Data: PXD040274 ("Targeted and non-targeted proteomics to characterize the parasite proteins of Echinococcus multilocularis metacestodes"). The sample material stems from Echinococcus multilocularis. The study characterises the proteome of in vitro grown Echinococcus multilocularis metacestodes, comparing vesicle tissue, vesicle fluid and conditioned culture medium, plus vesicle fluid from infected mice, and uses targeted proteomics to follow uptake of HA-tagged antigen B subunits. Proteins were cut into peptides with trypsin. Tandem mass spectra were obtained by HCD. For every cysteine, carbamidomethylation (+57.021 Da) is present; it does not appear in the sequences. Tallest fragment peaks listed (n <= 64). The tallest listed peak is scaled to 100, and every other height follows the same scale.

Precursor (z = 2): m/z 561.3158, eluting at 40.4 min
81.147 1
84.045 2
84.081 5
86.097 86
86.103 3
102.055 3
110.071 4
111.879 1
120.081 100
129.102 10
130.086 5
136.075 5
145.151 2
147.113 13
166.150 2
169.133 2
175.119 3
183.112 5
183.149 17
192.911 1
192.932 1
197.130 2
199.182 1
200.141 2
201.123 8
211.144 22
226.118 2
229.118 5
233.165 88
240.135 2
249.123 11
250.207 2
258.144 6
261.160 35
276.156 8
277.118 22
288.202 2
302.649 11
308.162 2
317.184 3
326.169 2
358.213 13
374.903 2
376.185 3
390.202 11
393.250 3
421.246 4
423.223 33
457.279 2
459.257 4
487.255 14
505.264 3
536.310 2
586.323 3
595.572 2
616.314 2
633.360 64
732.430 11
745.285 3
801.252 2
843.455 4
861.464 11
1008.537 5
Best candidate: FLPEVFELK
P(correct): 75%
Other possibilities: FLPEVFLEK - 15%
Measured neutral mass: 1120.617 Da
Annotation (top candidate): 147.11 -> y1 +K | 536.31 -> y4 +FEL | 861.46 -> y7 +PEV | 261.16 -> b2 +FL | 358.21 -> b3 +P | 487.26 -> b4 +E | 586.32 -> b5 +V | 129.10 -> y1-H2O | 130.09 -> y1-NH3 | 843.46 -> y7-H2O | 233.17 -> a2 | 459.26 -> a4 | 183.15 -> internal LP-CO | 201.12 -> internal EV-CO | 211.14 -> internal LP | 229.12 -> internal EV | 249.12 -> internal FE-CO | 277.12 -> internal FE | 308.16 -> internal PEV-H2O | 326.17 -> internal PEV | 376.19 -> internal EVF | 390.20 -> internal FEL | 84.05 -> imm. E-H2O | 84.08 -> imm. K-NH3 | 86.10 -> imm. L/I | 102.06 -> imm. E | 120.08 -> imm. F